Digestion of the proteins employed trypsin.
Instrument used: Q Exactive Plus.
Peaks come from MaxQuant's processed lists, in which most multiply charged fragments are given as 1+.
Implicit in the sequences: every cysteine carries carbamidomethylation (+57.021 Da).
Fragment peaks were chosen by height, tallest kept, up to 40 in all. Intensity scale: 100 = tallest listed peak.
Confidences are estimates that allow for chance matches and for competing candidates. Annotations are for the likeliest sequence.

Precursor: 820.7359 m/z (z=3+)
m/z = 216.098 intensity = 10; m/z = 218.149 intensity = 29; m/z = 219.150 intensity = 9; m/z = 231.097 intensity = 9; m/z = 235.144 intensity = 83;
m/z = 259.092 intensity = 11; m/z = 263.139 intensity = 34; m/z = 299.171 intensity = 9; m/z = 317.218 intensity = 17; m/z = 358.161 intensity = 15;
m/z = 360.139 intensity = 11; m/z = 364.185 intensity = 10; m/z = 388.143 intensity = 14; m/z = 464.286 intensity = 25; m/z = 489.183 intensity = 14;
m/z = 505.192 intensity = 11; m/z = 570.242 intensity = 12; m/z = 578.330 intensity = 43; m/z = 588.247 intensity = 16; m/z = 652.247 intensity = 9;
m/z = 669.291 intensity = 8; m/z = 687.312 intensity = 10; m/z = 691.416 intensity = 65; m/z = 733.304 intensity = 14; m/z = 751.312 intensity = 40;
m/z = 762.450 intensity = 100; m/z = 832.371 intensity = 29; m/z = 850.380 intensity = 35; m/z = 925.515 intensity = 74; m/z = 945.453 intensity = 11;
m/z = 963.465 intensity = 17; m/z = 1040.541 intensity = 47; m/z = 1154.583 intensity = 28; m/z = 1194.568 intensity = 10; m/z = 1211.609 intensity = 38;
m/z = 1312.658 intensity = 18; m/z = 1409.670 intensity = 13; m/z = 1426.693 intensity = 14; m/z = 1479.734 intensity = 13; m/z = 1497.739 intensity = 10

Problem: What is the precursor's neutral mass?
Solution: It comes to 2459.186 Da, via (m/z − 1.00728) × 3.

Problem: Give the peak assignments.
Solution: y2 +AK (218.149) | y3 +V (317.218) | y4 +F (464.286) | y5 +N (578.330) | y6 +L (691.416) | y7 +A (762.450) | y8 +Y (925.515) | y9 +D (1040.541) | y10 +N (1154.583) | y11 +G (1211.609) | y12 +T (1312.658) | y13 +N (1426.693) | y14 +A (1497.739) | b2 +VY (263.139) | b3 +T (364.185) | b6 +EEE (751.312) | b7 +V (850.380) | b8 +L (963.465) | y11-NH3 (1194.568) | y13-NH3 (1409.670) | y14-H2O (1479.734) | b6-H2O (733.304) | b7-H2O (832.371) | b8-H2O (945.453) | a2 (235.144) | NT internal (216.098) | TE internal (231.097) | EE internal (259.092) | LAN internal (299.171) | EEV internal (358.161) | TEE internal (360.139) | TEEE internal (489.183)

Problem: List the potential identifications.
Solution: VYTEEEVLANTGNDYALNFVAK
Reliability: 0.99

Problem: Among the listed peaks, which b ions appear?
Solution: b2, b3, b6, b7 and b8.